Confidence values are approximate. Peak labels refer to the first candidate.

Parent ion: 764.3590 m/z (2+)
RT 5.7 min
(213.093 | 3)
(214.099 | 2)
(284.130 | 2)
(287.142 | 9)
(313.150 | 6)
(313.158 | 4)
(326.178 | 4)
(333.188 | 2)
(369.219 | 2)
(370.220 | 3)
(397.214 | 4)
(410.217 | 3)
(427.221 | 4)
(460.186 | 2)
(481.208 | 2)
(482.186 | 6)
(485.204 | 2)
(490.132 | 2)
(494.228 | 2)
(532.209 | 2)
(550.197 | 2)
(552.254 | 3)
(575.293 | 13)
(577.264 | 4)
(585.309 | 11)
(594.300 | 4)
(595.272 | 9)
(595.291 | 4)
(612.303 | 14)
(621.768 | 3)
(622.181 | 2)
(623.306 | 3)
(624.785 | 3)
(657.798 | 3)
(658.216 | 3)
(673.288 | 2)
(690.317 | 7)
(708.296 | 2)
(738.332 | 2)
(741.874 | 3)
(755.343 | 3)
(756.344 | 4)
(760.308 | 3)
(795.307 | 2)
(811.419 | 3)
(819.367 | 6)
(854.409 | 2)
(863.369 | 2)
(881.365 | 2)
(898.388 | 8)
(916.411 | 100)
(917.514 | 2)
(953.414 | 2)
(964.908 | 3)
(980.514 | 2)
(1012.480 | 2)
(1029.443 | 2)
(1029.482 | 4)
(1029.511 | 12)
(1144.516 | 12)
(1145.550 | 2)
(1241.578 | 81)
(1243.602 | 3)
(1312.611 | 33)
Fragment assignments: y8 (916.41) | y11 (1241.58) | y12 (1312.61) | b6 (612.30) | y5 (575.29) | y10 (1144.52) | b6-NH3 (595.27) | y8-H2O (898.39) | y6 (690.32) | b5-NH3 (482.19) | y7 (819.37) | y9 (1029.48) | parent-H2O++ (755.34) | b9 (953.41) | y9-NH3 (1012.48) | b5-H2O (481.21) | y3 (333.19) | y6-NH3 (673.29)
Likeliest peptide: TNAPDLPEDNQASR (99%)
Modifications: none
Formula: C61H98N20O26
Mass error: +4.8 ppm
Matched intensity: 67%
Measured neutral mass: 1526.703 Da
Order not shown by the fragments: T1-N2, N10-Q11, A12-R14

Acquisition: Protein cleavage by trypsin.